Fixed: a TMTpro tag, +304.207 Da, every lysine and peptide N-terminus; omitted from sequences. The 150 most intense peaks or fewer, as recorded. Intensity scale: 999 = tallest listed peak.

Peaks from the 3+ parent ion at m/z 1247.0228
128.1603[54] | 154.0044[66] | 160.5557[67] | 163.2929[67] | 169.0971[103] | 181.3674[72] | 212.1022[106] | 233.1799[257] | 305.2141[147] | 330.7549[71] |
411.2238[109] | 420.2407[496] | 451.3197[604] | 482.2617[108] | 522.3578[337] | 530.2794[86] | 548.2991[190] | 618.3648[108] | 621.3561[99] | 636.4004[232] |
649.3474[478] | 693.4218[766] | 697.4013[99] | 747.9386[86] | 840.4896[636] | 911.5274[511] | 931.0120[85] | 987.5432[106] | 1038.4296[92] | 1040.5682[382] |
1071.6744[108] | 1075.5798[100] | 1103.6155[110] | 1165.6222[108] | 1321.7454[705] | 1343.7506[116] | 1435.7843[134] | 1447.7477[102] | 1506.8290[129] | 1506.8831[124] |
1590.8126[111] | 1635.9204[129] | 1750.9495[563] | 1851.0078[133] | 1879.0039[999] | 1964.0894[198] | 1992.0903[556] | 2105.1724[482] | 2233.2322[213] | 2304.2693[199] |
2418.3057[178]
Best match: DQTPGKGTLEDQIIQANPALEAFGNAK
Reliability: confident
Precursor error: +1.5 ppm | Intensity explained: 85% | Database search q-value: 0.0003 | Protein's organism: Mus musculus | Precursor neutral mass: 3738.047 Da
Identified fragments: 1879.0039 is b12 | 693.4218 is y4 | 1321.7454 is y10 | 840.4896 is y5 | 451.3197 is y1 | 1750.9495 is b11 | 1992.0903 is b13 | 911.5274 is y6 | 420.2407 is b1 | 2105.1724 is b14 | 649.3474 is b3 | 1040.5682 is y7 | 522.3578 is y2 | 636.4004 is y3 | 2233.2322 is b15 | 2304.2693 is b16 | 1964.0894 is a13 | 548.2991 is b2 | 2418.3057 is b17 | 305.2141 is intact tag | 1435.7843 is y11 | 1851.0078 is a12 | 1506.8290 is y12 | 1635.9204 is b10 | 1506.8831 is b9 | 411.2238 is internal PALE | 618.3648 is b6²⁺ | 482.2617 is internal PALEA | 987.5432 is b13-H2O²⁺ | 212.1022 is internal NP | 169.0971 is internal PA | 697.4013 is b8²⁺ | 621.3561 is a3

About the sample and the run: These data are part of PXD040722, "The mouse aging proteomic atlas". Species of origin: Mus musculus. Conditions of this sample: strain: C57BL/6J; genotype: wild type; mixed in run: ages 6, 15, 24 and 30 months. The peptides come from proteins digested with trypsin. Recorded on Orbitrap Fusion Lumos.